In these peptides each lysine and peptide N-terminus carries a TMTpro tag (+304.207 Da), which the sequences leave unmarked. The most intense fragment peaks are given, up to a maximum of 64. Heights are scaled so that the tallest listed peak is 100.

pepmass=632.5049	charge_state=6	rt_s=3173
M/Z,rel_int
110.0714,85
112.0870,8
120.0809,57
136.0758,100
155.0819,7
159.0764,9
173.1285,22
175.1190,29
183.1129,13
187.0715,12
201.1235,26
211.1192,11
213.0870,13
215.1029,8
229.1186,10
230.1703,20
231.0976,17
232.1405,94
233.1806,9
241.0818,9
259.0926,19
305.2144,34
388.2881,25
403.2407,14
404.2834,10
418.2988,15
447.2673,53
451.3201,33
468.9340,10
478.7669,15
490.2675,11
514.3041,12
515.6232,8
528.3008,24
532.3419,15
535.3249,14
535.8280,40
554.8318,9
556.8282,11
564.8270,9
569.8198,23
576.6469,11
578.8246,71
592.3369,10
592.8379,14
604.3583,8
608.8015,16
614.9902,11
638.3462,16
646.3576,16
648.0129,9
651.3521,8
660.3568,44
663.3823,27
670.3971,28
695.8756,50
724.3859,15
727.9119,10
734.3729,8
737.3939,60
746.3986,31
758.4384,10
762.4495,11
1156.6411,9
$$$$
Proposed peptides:
#1 SRGFGFVTYATVEEVDAAMNARPHKVDGR as its M+1 isotope (prob. 60%)
#2 SRGFGFVTYATVEEVDAAMN(deam)ARPHKVDGR (prob. 30%)
A deamidated peptide is hard to tell from a heavier isotope of the unmodified one.
Measured neutral mass: 3788.986 Da (M+1 peak)
Peaks accounted for for the first candidate:
- 110.0714: immonium H
- 112.0870: immonium R-17
- 120.0809: immonium F
- 136.0758: immonium Y
- 159.0764: internal DA-28
- 173.1285: internal VT-28
- 175.1190: y1
- 183.1129: internal VT-18
- 187.0715: internal DA
- 201.1235: internal VT
- 215.1029: internal VD
- 229.1186: internal VE
- 231.0976: internal EE-28
- 232.1405: y2
- 241.0818: internal EE-18
- 259.0926: internal EE
- 305.2144: tag ion
- 447.2673: y9^3
- 478.7669: b6^2
- 528.3008: b7^2
- 556.8282: y7^2
- 569.8198: b8-18^2
- 578.8246: b8^2
- 651.3521: b9-18^2
- 660.3568: b9^2
- 670.3971: y9^2
- 695.8756: b10^2
- 737.3939: b11-18^2
- 746.3986: b11^2
- 1156.6411: b8

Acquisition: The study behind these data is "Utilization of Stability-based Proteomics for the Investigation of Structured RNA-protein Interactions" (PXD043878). The sample comes from Homo sapiens. Sample details: strain: LNCaP; material: nuclear lysate. Protein cleavage by trypsin. Data were collected with HCD fragmentation on Orbitrap Exploris 480.